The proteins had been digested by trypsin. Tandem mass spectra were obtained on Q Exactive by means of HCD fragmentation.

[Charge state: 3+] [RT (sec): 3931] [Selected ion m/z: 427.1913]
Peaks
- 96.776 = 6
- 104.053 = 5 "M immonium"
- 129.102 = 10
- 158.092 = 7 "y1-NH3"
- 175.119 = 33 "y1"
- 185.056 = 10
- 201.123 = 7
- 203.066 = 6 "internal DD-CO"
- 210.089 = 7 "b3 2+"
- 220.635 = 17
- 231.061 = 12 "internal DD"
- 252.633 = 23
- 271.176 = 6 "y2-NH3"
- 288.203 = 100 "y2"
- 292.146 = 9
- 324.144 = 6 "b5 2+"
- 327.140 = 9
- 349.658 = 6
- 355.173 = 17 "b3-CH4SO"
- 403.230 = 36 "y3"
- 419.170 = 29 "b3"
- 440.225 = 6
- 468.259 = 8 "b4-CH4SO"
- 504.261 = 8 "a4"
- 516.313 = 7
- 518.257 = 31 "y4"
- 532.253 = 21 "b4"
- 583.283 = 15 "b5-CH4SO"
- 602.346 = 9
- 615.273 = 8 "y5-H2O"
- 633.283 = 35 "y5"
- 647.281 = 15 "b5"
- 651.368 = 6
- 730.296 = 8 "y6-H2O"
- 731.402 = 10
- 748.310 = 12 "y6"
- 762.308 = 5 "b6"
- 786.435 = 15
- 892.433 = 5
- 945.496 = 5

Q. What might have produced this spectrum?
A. M(+15.99)RDLDDDDLR [99%]

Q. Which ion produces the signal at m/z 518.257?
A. The ion observed at m/z 518.257 is y4. It represents the last 4 residues (DDLR), charge 1+.

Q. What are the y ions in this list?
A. y1, y2, y3, y4, y5 and y6.